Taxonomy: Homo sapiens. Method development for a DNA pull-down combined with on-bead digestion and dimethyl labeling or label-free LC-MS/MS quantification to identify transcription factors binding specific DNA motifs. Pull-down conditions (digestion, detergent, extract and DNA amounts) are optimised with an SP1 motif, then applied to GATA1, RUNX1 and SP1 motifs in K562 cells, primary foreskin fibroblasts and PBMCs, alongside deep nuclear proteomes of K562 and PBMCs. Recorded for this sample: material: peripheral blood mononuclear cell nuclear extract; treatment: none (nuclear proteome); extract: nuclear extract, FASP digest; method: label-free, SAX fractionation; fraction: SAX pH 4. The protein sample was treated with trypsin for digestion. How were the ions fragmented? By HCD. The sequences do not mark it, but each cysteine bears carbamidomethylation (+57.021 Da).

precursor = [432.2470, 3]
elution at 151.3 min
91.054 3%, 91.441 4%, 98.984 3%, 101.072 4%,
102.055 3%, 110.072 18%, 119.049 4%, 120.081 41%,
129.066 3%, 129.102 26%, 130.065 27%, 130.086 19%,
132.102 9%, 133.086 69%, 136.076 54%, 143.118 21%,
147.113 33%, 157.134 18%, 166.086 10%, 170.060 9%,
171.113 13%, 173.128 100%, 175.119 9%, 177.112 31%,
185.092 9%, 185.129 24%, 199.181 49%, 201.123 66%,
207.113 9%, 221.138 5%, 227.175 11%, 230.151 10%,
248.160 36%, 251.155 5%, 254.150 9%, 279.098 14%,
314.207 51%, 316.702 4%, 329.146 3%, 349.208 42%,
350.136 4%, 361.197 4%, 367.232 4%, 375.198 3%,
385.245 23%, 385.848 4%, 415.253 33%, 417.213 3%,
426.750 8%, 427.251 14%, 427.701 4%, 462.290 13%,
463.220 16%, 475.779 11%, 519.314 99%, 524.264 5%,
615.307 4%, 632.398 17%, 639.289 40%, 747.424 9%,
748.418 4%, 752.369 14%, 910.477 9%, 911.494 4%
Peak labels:
* 147.113 = y1 +K
* 248.160 = y2 +T
* 349.208 = y3 +T
* 462.290 = y4 +L
* 519.314 = y5 +G
* 632.398 = y6 +L
* 316.702 = y6²⁺
* 747.424 = y7 +D
* 201.123 = b2 +SL
* 314.207 = b3 +L
* 385.245 = b4 +A
* 129.102 = y1-H2O
* 130.086 = y1-NH3
* 230.151 = y2-H2O
* 251.155 = y5-H2O²⁺
* 367.232 = b4-H2O
* 173.128 = a2
* 143.118 = int LG-CO
* 157.134 = int LA-CO
* 171.113 = int LG
* 185.129 = int LA
* 199.181 = int LL-CO
* 227.175 = int LL
* 279.098 = int YD
* 350.136 = int AYD
* 463.220 = int LAYD
* 136.076 = imm. Y
Putative peptide: SLLAYDLGLTTK
Chance of being right: 99%
Next best: none
Calculated monoisotopic mass: 1293.7180 Da
Bonds covered: 10 of 11
Protein: Myeloid cell nuclear differentiation antigen (MNDA, P41218)